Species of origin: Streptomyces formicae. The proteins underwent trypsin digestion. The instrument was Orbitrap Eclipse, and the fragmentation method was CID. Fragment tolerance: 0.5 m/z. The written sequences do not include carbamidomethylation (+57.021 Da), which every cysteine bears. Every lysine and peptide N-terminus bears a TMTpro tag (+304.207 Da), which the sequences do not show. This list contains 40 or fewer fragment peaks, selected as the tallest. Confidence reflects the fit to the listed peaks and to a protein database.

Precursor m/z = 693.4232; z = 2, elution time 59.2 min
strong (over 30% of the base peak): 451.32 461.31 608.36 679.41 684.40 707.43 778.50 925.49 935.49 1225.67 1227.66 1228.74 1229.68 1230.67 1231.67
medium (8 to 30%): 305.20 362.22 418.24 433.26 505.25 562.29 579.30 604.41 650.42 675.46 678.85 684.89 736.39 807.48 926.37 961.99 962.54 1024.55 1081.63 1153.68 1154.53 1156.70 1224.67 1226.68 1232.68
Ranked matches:
  GVFAGAQK	confident
Modified residues: only the fixed ones | Chemical formula: C51[13C]14H106N12[15N]4O16 | Explained intensity: 43% | Cleavages seen: 7 of 7 | Protein: Ribonuclease J (rnj, A0A291QGQ4) | Species: Streptomyces formicae | Precursor neutral mass: 1384.832 Da
Fragment assignments: 451.32 is y1 +K; 579.30 is y2 +Q; 650.42 is y3 +A; 707.43 is y4 +G; 778.50 is y5 +A; 925.49 is y6 +F; 1024.55 is y7 +V; 362.22 is b1 +G; 461.31 is b2 +V; 608.36 is b3 +F; 679.41 is b4 +A; 736.39 is b5 +G; 807.48 is b6 +A; 935.49 is b7 +Q; 562.29 is y2-NH3; 433.26 is a2 or y1-H2O; 684.40 is prec-H2O²⁺; 926.37 is y6 13C